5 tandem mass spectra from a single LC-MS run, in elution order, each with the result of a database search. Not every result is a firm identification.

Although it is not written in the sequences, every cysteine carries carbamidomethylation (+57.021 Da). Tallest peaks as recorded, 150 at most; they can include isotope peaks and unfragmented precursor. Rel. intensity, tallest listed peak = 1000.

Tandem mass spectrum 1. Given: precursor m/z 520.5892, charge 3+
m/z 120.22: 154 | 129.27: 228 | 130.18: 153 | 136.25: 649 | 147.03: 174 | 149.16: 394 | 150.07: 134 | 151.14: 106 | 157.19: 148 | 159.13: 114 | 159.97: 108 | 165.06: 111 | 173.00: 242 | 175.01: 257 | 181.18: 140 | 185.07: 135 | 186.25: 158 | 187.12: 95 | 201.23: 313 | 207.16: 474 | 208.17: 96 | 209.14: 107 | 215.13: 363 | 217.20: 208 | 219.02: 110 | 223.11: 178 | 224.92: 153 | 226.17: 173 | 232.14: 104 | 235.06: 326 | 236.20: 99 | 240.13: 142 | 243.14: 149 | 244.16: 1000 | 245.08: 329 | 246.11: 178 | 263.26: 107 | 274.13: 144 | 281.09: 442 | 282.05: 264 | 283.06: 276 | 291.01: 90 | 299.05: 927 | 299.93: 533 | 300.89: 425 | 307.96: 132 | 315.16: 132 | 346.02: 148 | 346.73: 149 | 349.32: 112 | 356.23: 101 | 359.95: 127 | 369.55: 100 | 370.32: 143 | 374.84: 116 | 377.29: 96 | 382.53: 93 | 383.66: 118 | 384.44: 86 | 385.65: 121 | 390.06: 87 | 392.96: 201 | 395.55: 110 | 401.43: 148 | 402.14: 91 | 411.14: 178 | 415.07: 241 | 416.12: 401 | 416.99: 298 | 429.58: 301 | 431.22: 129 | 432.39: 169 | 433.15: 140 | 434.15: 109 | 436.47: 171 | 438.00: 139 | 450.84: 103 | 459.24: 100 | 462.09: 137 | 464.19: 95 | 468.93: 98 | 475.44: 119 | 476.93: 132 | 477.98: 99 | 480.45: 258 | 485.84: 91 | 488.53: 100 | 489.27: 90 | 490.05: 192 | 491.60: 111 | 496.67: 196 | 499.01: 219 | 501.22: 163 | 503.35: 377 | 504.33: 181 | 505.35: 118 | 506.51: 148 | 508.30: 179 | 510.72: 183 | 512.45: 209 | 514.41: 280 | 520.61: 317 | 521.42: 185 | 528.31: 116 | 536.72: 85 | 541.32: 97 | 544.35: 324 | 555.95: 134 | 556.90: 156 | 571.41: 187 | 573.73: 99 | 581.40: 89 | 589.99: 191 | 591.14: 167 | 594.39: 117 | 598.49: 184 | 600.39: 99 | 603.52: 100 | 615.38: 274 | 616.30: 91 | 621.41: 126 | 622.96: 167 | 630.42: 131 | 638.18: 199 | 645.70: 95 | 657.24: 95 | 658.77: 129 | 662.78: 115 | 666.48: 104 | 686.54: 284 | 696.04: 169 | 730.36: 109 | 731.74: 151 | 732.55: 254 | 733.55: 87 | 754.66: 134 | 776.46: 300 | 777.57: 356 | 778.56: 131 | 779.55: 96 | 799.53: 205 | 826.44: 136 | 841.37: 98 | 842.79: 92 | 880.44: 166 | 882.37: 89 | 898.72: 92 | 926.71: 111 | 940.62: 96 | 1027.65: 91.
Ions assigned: no assignments
First choice: not identified
Precursor neutral mass: 1558.746 Da

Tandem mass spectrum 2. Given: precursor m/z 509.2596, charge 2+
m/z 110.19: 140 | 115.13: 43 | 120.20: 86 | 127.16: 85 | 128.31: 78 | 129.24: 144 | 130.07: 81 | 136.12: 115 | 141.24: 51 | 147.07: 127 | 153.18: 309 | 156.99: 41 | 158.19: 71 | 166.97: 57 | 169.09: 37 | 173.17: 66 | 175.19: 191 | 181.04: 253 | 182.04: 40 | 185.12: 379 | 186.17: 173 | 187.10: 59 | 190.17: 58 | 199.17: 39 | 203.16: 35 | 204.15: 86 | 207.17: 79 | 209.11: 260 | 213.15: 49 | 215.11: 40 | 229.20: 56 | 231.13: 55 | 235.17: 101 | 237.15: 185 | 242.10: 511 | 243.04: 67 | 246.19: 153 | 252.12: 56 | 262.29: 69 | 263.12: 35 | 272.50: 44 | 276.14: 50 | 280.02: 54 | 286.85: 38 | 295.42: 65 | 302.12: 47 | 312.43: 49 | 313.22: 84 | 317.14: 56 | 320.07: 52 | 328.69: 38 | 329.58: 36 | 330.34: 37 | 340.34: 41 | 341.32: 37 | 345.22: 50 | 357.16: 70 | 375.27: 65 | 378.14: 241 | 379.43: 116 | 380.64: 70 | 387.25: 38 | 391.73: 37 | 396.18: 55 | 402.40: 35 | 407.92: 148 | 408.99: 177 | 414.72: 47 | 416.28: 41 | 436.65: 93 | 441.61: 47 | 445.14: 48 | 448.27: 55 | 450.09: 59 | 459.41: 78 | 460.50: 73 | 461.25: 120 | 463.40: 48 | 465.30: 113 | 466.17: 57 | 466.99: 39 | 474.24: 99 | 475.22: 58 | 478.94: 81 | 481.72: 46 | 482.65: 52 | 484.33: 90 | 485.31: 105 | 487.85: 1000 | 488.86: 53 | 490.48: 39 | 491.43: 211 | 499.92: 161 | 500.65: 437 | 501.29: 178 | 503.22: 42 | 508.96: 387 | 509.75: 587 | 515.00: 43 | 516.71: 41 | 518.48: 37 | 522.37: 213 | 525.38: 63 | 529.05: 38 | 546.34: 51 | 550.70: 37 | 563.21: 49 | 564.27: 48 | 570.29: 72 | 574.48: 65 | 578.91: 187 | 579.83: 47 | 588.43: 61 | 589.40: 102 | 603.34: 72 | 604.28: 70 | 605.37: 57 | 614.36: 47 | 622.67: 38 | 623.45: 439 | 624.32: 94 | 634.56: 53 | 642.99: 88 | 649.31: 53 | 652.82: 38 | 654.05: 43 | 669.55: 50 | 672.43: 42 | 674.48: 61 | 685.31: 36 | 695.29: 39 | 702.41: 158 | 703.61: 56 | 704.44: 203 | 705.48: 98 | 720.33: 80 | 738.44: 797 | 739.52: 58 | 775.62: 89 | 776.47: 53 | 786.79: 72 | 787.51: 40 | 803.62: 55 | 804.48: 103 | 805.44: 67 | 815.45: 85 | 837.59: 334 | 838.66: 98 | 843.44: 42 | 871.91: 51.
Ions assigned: 175.19 -> y1 | 448.27 -> y4 | 242.10 -> b2 | 313.22 -> b3 | 570.29 -> b5 | 843.44 -> b8 | 500.65 -> p-H2O++
First choice: IQAAWESGR (prob. 0.55)
Precursor neutral mass: 1016.505 Da

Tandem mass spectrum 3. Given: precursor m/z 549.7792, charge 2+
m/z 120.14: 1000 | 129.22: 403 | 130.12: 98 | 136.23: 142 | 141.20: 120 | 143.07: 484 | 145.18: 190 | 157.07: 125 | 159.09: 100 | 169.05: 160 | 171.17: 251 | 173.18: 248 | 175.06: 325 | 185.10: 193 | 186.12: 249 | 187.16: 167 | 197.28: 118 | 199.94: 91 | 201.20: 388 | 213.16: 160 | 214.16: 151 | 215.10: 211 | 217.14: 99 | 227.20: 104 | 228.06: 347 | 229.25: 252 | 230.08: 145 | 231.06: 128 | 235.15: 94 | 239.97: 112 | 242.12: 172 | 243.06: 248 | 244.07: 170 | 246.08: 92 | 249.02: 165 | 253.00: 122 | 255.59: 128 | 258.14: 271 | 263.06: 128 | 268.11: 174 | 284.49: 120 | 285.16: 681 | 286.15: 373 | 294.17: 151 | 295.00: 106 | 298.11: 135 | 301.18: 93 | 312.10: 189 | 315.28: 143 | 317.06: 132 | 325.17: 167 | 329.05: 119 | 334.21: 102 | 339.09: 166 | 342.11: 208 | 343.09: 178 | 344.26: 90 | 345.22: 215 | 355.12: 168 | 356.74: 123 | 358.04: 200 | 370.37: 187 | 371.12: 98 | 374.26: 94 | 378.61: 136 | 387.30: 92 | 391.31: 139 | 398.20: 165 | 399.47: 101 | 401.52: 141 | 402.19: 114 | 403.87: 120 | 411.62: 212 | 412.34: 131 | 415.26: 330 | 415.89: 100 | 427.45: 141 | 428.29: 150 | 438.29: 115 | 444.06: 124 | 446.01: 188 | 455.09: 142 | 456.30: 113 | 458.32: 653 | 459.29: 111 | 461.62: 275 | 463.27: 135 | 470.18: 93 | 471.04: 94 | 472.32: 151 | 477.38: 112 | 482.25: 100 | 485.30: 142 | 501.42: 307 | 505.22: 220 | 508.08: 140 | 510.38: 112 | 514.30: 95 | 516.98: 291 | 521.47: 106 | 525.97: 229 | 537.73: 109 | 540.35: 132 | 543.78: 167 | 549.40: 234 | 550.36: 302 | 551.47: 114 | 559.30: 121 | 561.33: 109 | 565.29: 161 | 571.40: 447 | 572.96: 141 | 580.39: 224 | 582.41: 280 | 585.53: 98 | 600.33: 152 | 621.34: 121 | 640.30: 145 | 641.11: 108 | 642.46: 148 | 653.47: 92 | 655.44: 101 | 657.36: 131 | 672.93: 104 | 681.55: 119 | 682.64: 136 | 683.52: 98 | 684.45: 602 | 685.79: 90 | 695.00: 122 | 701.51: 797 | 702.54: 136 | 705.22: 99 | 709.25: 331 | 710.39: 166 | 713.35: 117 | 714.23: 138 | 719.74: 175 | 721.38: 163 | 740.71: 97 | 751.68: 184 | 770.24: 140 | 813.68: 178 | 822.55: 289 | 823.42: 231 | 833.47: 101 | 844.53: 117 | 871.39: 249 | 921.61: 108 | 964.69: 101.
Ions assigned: no assignments
First choice: unassigned
Precursor neutral mass: 1097.544 Da

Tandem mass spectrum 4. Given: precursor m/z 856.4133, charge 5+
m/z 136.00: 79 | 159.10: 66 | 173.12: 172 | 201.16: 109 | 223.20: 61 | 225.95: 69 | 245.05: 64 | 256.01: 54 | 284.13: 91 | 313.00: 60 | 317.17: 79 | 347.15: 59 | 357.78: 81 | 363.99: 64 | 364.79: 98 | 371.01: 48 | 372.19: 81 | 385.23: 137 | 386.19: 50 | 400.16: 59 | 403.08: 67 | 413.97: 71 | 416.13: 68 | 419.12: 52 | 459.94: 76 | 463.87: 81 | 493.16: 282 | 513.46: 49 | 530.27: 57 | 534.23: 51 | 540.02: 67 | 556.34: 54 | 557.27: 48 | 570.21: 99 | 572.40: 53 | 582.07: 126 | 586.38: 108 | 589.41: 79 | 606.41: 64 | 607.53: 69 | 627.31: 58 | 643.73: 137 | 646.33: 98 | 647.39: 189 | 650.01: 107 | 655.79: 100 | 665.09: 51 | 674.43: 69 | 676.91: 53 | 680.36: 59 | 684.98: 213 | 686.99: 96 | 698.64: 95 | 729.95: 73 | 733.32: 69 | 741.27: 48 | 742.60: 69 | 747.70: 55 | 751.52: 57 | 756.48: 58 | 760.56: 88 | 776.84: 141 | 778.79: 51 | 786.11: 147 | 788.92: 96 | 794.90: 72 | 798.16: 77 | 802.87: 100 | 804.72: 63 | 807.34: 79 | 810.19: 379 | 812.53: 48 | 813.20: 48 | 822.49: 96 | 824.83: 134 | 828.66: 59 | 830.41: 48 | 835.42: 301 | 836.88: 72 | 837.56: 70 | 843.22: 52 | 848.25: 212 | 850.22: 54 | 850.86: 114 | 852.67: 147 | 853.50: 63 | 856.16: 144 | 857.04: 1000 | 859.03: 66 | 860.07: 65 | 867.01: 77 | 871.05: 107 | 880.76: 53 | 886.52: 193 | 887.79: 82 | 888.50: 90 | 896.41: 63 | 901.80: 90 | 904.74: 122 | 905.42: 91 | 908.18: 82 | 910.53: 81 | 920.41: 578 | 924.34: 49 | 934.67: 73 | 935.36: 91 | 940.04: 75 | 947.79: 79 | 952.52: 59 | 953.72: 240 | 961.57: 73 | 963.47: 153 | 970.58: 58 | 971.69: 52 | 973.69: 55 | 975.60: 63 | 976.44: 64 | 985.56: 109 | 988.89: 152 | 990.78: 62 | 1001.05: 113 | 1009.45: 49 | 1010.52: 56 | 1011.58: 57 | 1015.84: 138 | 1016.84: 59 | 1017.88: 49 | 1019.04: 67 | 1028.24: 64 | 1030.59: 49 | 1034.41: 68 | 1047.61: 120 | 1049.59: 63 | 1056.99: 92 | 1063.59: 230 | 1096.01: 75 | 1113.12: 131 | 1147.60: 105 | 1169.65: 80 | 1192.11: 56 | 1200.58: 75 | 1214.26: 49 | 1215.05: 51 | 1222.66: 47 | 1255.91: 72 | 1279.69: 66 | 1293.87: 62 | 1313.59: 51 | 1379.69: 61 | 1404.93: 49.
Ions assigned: no assignments
First choice: no reliable match
Precursor neutral mass: 4277.030 Da

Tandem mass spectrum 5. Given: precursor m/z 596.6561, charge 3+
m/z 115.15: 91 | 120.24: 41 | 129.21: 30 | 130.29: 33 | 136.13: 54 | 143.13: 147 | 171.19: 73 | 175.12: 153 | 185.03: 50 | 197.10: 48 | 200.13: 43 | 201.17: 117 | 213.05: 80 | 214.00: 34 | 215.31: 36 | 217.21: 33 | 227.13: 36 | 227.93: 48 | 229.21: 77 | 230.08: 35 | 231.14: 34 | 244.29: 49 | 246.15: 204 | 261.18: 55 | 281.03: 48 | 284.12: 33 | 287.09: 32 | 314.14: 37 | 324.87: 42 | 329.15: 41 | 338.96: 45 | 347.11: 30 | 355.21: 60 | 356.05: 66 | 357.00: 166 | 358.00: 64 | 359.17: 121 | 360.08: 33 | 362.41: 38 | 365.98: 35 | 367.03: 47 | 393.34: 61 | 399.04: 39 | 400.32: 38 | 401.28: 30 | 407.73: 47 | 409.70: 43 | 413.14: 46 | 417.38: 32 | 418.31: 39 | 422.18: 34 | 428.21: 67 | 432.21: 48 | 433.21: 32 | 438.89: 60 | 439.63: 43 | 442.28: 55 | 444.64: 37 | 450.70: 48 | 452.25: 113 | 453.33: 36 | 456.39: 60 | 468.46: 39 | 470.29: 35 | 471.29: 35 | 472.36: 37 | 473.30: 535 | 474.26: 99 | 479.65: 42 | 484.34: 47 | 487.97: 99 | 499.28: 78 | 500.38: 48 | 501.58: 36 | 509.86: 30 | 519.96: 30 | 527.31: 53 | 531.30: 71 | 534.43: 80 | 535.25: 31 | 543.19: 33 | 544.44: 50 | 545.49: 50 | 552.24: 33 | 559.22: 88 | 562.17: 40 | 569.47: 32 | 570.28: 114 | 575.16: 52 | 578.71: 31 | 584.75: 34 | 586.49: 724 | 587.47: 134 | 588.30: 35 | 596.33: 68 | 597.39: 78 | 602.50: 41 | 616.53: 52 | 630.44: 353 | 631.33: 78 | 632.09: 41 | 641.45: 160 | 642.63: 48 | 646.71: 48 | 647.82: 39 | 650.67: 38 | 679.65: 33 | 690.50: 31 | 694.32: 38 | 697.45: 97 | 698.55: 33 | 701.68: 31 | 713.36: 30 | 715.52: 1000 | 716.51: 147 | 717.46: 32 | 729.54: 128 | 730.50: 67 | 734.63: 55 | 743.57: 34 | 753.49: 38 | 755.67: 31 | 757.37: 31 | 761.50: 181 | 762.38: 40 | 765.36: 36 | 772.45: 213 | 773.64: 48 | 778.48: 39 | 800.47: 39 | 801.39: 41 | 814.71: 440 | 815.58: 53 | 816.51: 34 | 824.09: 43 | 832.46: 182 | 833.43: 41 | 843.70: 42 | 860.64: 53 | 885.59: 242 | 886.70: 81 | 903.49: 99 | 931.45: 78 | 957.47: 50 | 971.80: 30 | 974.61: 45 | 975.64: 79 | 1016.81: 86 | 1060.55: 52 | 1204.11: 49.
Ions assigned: 175.12 -> y1 | 246.15 -> y2 | 559.22 -> y5 | 772.45 -> y7 | 903.49 -> y8 | 452.25 -> y8++ | 974.61 -> y9 | 487.97 -> y9++ | 885.59 -> b9 | 586.49 -> b6 or b11++ | 773.64 -> y7 M+1 | 886.70 -> b9 M+1
First choice: TRGAVTLDAMRGIAEAR (prob. 0.90)
Calculated mass: 1786.9472 Da
Matched intensity: 18%
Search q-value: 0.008
Precursor neutral mass: 1786.946 Da

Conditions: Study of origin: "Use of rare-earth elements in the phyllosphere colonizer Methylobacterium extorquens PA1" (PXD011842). The sample was sourced from Methylorubrum extorquens PA1. The study examines how rare-earth elements such as La3+ regulate methanol dehydrogenases and other proteins in the phyllosphere bacterium Methylobacterium extorquens PA1. Proteomes of bacteria recovered from Arabidopsis thaliana leaves (in planta) were compared with those of bacteria grown on plates, and La3+-regulated proteins were identified in defined media. Recorded for this sample: strain: PA1; material: bacterial cells. Protein digestion was performed with trypsin. Spectra were recorded on Orbitrap Fusion using HCD fragmentation. Fragment m/z values are accurate only to about 0.5.